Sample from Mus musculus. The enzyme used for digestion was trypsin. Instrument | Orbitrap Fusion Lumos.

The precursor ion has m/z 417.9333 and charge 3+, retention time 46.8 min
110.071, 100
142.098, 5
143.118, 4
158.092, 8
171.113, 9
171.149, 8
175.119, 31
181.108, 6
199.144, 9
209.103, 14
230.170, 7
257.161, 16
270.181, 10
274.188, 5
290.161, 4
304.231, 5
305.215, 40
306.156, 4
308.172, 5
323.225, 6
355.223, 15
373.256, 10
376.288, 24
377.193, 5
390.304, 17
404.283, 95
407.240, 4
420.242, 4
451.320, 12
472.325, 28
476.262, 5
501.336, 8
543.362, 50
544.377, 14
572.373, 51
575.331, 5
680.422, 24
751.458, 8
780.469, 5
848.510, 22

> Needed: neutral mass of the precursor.
Applying (m/z − 1.00728) × 3 yields 1250.778 Da.

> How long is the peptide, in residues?
9 amino acid residues.

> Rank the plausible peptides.
(+304.21)-VPAHAVVVR (0.99)

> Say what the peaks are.
H immonium at 110.071 | int(AV-CO) at 143.118 | y1-NH3 at 158.092 | int(AV) at 171.113 | int(VV-CO) at 171.149 | y1 at 175.119 | int(AH-CO) at 181.108 | int(VV) at 199.144 | int(AH) at 209.103 | y2-NH3 at 257.161 | int(AVV) at 270.181 | y2 at 274.188 | cleaved tag at 305.215 | int(PAH) at 306.156 | int(HAV) at 308.172 | b4²⁺ at 355.223 | y3 at 373.256 | a1 at 376.288 | int(PAHA) at 377.193 | b1 at 404.283 | int(HAVV) at 407.240 | y4 at 472.325 | int(PAHAV) at 476.262 | b2 at 501.336 | y5 at 543.362 | a3 at 544.377 | b3 at 572.373 | int(PAHAVV) at 575.331 | y6 at 680.422 | y7 at 751.458 | b5 at 780.469 | y8 at 848.510

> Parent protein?
Melanotransferrin (Meltf, Q9R0R1), residues 276 to 284.

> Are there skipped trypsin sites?
The peptide contains none.

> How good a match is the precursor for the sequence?
-0.2 ppm, based on a calculated m/z of 417.9334.